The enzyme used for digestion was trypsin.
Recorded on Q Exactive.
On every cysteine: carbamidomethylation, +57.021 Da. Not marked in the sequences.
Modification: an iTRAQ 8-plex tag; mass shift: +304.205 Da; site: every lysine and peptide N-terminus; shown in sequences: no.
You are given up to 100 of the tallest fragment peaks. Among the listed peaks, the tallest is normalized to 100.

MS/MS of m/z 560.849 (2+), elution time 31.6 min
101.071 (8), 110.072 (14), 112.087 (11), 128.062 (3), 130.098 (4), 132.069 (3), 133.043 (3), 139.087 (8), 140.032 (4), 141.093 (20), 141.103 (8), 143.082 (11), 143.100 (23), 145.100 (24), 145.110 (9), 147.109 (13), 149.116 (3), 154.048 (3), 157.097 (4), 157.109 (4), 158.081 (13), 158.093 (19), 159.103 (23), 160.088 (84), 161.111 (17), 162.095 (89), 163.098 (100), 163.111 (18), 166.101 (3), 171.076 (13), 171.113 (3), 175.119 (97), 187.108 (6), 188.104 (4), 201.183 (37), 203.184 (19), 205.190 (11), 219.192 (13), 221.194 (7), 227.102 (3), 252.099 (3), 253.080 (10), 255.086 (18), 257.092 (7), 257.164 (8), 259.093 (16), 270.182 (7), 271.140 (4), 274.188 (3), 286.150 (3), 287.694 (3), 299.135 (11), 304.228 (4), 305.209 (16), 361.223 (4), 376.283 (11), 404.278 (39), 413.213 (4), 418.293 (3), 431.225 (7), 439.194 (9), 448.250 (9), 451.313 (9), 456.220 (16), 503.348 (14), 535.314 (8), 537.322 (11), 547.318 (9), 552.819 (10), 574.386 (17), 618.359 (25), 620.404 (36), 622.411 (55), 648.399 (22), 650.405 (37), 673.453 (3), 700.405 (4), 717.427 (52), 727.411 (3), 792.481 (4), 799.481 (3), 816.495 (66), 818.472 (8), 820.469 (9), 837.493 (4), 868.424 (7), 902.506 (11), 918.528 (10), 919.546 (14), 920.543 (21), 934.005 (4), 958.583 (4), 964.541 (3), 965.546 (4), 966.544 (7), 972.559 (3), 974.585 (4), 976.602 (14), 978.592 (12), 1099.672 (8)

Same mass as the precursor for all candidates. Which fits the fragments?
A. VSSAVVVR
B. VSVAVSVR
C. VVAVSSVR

Choose C, VVAVSSVR. In terms of matched b and y ions, the counts are 4 for A, 5 for B and 11 for C.

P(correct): 99%
Ion assignments: 175.119 is y1 +R; 274.188 is y2 +V; 361.223 is y3 +S; 448.250 is y4 +S; 547.318 is y5 +V; 618.359 is y6 +A; 717.427 is y7 +V; 404.278 is b1 +V; 503.348 is b2 +V; 574.386 is b3 +A; 673.453 is b4 +V; 157.109 is y1-H2O; 158.093 is y1-NH3; 257.164 is y2-NH3; 431.225 is y4-NH3; 700.405 is y7-NH3; 376.283 is a1; 270.182 is internal VAV; 112.087 is imm R-NH3